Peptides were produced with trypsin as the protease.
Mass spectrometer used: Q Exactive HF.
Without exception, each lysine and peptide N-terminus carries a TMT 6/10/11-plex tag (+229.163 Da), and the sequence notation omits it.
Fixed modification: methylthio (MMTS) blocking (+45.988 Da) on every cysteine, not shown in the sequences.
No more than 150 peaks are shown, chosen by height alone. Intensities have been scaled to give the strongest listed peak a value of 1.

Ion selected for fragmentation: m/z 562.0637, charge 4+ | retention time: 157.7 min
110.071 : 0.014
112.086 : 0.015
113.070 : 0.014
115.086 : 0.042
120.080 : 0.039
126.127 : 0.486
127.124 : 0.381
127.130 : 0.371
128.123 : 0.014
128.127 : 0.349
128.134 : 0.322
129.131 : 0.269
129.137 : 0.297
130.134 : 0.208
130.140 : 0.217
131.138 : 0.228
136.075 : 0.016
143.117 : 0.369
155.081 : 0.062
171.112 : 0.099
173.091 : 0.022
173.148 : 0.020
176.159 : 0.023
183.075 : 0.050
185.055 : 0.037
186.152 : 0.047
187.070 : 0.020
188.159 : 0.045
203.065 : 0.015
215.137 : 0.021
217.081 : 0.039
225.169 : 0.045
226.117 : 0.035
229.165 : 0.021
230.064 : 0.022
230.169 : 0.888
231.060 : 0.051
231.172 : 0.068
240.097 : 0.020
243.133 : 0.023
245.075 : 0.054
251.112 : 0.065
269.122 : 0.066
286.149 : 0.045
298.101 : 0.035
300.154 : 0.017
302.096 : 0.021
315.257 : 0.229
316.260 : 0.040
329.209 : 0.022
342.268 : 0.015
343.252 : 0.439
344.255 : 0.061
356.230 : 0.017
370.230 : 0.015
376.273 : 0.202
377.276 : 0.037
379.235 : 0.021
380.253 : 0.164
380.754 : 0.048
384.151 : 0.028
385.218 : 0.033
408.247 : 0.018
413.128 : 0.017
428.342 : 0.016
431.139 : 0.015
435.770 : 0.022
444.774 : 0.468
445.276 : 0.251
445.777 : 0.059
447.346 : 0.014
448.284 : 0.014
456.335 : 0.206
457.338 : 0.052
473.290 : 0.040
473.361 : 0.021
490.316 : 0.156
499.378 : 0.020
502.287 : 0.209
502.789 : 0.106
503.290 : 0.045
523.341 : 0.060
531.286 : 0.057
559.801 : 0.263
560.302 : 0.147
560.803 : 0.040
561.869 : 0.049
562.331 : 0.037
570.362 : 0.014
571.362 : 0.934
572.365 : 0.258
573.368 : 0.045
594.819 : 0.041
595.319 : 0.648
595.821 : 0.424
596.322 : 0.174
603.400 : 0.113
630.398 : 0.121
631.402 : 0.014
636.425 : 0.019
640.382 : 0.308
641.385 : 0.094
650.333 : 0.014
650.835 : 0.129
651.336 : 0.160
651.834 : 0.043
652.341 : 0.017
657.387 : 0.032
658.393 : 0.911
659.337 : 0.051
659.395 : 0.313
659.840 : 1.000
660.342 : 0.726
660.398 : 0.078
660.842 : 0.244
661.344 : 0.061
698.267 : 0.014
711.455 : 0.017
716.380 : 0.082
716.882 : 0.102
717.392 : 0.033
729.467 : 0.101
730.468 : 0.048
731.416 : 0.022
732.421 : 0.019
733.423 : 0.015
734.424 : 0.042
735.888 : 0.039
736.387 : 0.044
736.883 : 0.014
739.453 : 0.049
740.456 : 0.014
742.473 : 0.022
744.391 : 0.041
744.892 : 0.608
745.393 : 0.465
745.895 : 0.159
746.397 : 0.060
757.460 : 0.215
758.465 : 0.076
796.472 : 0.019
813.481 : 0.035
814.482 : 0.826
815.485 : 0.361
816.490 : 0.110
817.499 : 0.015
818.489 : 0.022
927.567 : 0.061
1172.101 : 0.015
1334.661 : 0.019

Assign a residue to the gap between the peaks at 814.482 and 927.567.
gap=113.085; residue=leucine or isoleucine (L/I); residue mass=113.084

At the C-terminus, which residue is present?
Residue: lysine (K).

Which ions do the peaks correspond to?
376.27 → y1
490.32 → y2
603.40 → y3
380.25 → y4++
444.77 → y5++
502.29 → y6++
559.80 → y7++
595.32 → y8++
659.84 → y9++
716.38 → y10++
744.89 → y11++
343.25 → b1
456.34 → b2
571.36 → b3
658.39 → b4
757.46 → b5
814.48 → b6
927.57 → b7
473.29 → y2-NH3
742.47 → y4-NH3
435.77 → y5-H2O++
650.84 → y9-H2O++
735.89 → y11-H2O++
640.38 → b4-H2O
739.45 → b5-H2O
796.47 → b6-H2O
315.26 → a1
428.34 → a2
630.40 → a4
729.47 → a5
143.12 → GI-CO internal
171.11 → GI internal
185.06 → DS-H2O internal
187.07 → AD internal
203.07 → DS internal
215.14 → IE-CO internal
217.08 → DE-CO internal
231.06 → DD internal
243.13 → IE internal
245.08 → DE internal
286.15 → ER internal
300.15 → GIE internal
302.10 → ADD internal
431.14 → EADD internal
112.09 → immonium R-NH3
230.17 → intact tag
126.13 → tag reporter
127.12 → tag reporter
127.13 → tag reporter
128.12 → tag reporter
128.13 → tag reporter
128.13 → tag reporter
129.13 → tag reporter
129.14 → tag reporter
130.13 → tag reporter
130.14 → tag reporter
131.14 → tag reporter
231.17 → intact tag iso1
316.26 → a1 iso1
344.26 → b1 iso1
377.28 → y1 iso1
380.75 → y4++ iso1
445.28 → y5++ iso1
445.78 → y5++ iso2
457.34 → b2 iso1
502.79 → y6++ iso1
503.29 → y6++ iso2
560.30 → y7++ iso1
560.80 → y7++ iso2
572.37 → b3 iso1
573.37 → b3 iso2
595.82 → y8++ iso1
596.32 → y8++ iso2
631.40 → a4 iso1
641.39 → b4-H2O iso1
651.34 → y9-H2O++ iso1
651.83 → y9-H2O++ iso2
652.34 → y9-H2O++ iso3
659.40 → b4 iso1
660.34 → y9++ iso1
660.40 → b4 iso2
660.84 → y9++ iso2
661.34 → y9++ iso3
716.88 → y10++ iso1
730.47 → a5 iso1
736.39 → y11-H2O++ iso1
736.88 → y11-H2O++ iso2
740.46 → b5-H2O iso1
745.39 → y11++ iso1
745.90 → y11++ iso2
746.40 → y11++ iso3
758.47 → b5 iso1
815.49 → b6 iso1
816.49 → b6 iso2
817.50 → b6 iso3

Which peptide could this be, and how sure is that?
ILDSVGIEADDERLNK, almost certain, 99%

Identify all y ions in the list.
y1, y2, y3, y4, y5, y6, y7, y8, y9, y10 and y11.

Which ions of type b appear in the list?
b1, b2, b3, b4, b5, b6 and b7.

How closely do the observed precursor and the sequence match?
By calculation the m/z is 562.0665, which means an error of -4.9 ppm.

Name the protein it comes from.
Large ribosomal subunit protein P2 (Rplp2, P02401, Rattus norvegicus), residues 26 to 41 (not unique: other genes encoding it, 1).